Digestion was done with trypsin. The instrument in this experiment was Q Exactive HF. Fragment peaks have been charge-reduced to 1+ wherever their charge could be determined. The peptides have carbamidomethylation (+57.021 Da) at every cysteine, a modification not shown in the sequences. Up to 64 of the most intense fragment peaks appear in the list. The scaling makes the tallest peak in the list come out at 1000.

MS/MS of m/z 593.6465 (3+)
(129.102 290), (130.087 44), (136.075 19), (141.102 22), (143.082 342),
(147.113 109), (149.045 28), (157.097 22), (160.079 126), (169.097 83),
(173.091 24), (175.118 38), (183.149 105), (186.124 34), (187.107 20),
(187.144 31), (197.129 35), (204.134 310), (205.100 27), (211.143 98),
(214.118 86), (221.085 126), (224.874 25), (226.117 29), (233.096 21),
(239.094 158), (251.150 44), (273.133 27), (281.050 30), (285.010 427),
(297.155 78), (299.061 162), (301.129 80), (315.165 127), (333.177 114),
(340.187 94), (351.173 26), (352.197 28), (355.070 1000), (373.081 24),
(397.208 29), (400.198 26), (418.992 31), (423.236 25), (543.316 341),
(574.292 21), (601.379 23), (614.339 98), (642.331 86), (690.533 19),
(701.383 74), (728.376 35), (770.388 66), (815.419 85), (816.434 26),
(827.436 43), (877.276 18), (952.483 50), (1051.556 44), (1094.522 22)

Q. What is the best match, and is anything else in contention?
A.
1. AAATLHYVHNSAPLEGK, probability 99%

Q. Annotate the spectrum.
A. y1 = 147.113; y2 = 204.134; y3 = 333.177; y5 = 543.316; y7 = 701.383; y8 = 815.419; y9 = 952.483; y10 = 1051.556; b2 = 143.082; b3 = 214.118; b4 = 315.165; b7 = 728.376; b8 = 827.436; y1-H2O = 129.102; y1-NH3 = 130.087; y2-NH3 = 187.107; b4-H2O = 297.155; b11-H2O 2+ = 574.292; a3 = 186.124; int PLE = 340.187; int TLH = 352.197; int PLEG = 397.208; int HYV = 400.198; int ATLH = 423.236; Y immonium = 136.075